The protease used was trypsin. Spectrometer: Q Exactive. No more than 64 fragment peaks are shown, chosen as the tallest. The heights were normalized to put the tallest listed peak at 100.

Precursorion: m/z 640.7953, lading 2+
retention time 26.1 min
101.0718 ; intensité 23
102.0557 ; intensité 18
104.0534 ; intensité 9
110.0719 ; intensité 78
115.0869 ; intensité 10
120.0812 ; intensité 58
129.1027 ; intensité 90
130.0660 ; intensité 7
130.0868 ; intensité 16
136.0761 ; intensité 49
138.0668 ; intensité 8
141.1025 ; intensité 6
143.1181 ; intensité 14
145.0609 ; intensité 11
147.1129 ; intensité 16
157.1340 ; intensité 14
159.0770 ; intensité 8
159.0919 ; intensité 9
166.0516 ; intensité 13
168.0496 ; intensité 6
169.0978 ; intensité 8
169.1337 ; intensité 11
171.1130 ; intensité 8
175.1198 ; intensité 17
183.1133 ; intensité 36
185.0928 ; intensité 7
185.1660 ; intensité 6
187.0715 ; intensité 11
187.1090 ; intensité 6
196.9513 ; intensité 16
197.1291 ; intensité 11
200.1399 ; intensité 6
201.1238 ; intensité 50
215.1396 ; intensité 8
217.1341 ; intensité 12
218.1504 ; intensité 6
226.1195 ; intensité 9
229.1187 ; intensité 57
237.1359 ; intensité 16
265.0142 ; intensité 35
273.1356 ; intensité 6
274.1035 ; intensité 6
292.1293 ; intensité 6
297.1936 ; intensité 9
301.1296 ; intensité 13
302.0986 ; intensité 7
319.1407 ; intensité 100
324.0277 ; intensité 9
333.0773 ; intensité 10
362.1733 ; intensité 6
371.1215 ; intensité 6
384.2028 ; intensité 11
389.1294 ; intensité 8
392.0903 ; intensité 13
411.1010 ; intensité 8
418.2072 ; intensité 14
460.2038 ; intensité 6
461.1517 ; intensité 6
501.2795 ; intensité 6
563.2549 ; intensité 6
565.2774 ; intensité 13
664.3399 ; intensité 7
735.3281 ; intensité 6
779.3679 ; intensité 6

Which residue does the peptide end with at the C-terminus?
Tyrosine [Y].

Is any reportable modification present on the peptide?
None to report.

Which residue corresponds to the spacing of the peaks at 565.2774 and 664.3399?
Taking the difference yields 99.0625, in agreement with valine (V), residue mass 99.0684.

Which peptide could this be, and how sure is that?
LDSGEDVFVHY (very high)

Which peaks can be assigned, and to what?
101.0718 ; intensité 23 [none]
102.0557 ; intensité 18 [immonium E]
104.0534 ; intensité 9 [none]
110.0719 ; intensité 78 [immonium H]
115.0869 ; intensité 10 [none]
120.0812 ; intensité 58 [immonium F]
129.1027 ; intensité 90 [none]
130.0660 ; intensité 7 [none]
130.0868 ; intensité 16 [none]
136.0761 ; intensité 49 [immonium Y]
138.0668 ; intensité 8 [none]
141.1025 ; intensité 6 [none]
143.1181 ; intensité 14 [none]
145.0609 ; intensité 11 [none]
147.1129 ; intensité 16 [none]
157.1340 ; intensité 14 [none]
159.0770 ; intensité 8 [none]
159.0919 ; intensité 9 [none]
166.0516 ; intensité 13 [none]
168.0496 ; intensité 6 [none]
169.0978 ; intensité 8 [none]
169.1337 ; intensité 11 [none]
171.1130 ; intensité 8 [none]
175.1198 ; intensité 17 [none]
183.1133 ; intensité 36 [none]
185.0928 ; intensité 7 [none]
185.1660 ; intensité 6 [none]
187.0715 ; intensité 11 [none]
187.1090 ; intensité 6 [none]
196.9513 ; intensité 16 [none]
197.1291 ; intensité 11 [none]
200.1399 ; intensité 6 [none]
201.1238 ; intensité 50 [a2]
215.1396 ; intensité 8 [none]
217.1341 ; intensité 12 [none]
218.1504 ; intensité 6 [none]
226.1195 ; intensité 9 [none]
229.1187 ; intensité 57 [b2]
237.1359 ; intensité 16 [none]
265.0142 ; intensité 35 [none]
273.1356 ; intensité 6 [none]
274.1035 ; intensité 6 [internal SGE]
292.1293 ; intensité 6 [none]
297.1936 ; intensité 9 [none]
301.1296 ; intensité 13 [y2-H2O]
302.0986 ; intensité 7 [internal GED]
319.1407 ; intensité 100 [y2]
324.0277 ; intensité 9 [none]
333.0773 ; intensité 10 [none]
362.1733 ; intensité 6 [internal DVF]
371.1215 ; intensité 6 [none]
384.2028 ; intensité 11 [internal FVH]
389.1294 ; intensité 8 [internal DSGE]
392.0903 ; intensité 13 [none]
411.1010 ; intensité 8 [none]
418.2072 ; intensité 14 [y3]
460.2038 ; intensité 6 [none]
461.1517 ; intensité 6 [none]
501.2795 ; intensité 6 [none]
563.2549 ; intensité 6 [none]
565.2774 ; intensité 13 [y4]
664.3399 ; intensité 7 [y5]
735.3281 ; intensité 6 [none]
779.3679 ; intensité 6 [y6]